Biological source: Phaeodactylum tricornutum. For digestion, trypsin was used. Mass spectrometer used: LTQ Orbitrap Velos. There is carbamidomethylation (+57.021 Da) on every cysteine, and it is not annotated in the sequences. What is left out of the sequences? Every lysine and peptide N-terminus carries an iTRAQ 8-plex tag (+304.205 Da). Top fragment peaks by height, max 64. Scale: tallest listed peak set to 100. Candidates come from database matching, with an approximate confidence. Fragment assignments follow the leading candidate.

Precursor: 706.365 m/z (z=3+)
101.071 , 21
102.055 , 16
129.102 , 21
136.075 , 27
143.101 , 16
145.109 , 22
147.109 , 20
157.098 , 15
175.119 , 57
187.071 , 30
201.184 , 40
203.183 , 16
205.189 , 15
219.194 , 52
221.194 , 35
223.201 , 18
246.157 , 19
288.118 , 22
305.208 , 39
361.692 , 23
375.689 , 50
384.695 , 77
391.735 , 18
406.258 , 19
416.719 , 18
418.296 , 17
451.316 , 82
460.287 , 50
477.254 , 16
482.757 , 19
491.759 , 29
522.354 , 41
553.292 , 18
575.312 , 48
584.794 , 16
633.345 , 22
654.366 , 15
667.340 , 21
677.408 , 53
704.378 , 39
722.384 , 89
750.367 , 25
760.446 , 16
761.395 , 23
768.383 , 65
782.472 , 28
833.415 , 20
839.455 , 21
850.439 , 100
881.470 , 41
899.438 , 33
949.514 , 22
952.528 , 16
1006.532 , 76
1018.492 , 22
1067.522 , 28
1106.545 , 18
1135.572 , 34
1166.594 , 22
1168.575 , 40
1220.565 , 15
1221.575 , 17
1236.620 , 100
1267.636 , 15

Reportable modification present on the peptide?
Yes, it carries oxidation on M2.

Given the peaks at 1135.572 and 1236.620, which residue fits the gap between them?
The spacing of 101.048 matches threonine (T), whose residue mass is 101.048.

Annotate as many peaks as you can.
175.12 = y1 | 246.16 = y2 | 460.29 = y4 | 575.31 = y5 | 722.38 = y6 | 361.69 = y6^2 | 850.44 = y7 | 949.51 = y8 | 1006.53 = y9 | 1135.57 = y10 | 1236.62 = y11 | 406.26 = b1 | 553.29 = b2 | 667.34 = b3 | 768.38 = b4 | 881.47 = b5 | 1168.58 = b8 | 1267.64 = b9 | 704.38 = y6-H2O | 833.42 = y7-NH3 | 416.72 = y7-H2O^2 | 750.37 = b4-H2O | 129.10 = int GV-CO | 157.10 = int GV | 187.07 = int EG | 288.12 = int TEG | 101.07 = Q immonium | 102.06 = E immonium

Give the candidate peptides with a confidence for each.
TM(+15.99)NTITEGVQFDTIAR, probability 99%